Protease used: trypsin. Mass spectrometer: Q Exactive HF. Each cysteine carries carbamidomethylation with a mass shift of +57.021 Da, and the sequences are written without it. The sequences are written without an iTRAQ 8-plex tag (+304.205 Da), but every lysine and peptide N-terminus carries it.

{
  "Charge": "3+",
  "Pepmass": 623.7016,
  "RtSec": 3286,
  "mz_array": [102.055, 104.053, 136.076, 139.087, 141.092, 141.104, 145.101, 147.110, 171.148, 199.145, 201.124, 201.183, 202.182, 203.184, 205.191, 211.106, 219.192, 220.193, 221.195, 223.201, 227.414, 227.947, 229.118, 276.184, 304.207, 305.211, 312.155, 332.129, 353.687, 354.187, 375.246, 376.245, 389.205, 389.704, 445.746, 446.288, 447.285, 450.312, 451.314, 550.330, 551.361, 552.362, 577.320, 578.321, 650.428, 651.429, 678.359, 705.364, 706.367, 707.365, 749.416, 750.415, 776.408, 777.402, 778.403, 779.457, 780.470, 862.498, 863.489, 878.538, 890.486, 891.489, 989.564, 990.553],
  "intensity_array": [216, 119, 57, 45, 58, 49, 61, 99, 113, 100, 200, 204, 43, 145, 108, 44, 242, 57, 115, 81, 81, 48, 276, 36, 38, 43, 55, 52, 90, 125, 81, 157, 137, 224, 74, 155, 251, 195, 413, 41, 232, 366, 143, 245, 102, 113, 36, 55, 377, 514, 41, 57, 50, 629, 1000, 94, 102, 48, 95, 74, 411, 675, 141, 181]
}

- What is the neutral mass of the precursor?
  The expression (m/z − 1.00728) × 3 evaluates to 1868.083 Da.

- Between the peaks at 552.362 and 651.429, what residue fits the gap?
  The separation is 99.067, consistent with valine (V) at residue mass 99.068.

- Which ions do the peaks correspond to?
  - 451.314: y1 +K
- 552.362: y2 +T
- 651.429: y3 +V
- 780.470: y4 +E
- 376.245: b1 +A
- 447.285: b2 +A
- 578.321: b3 +M
- 707.365: b4 +E
- 778.403: b5 +A
- 891.489: b6 +L
- 990.553: b7 +V
- 550.330: a3
- 863.489: a6
- 102.055: imm. E
- 104.053: imm. M
- 305.211: whole tag

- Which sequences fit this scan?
    AAMEALVVEVTK, probability 0.99

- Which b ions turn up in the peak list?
  b1, b2, b3, b4, b5, b6 and b7.

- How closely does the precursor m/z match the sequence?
  With a calculated m/z of 623.7040, the error comes to -3.9 ppm.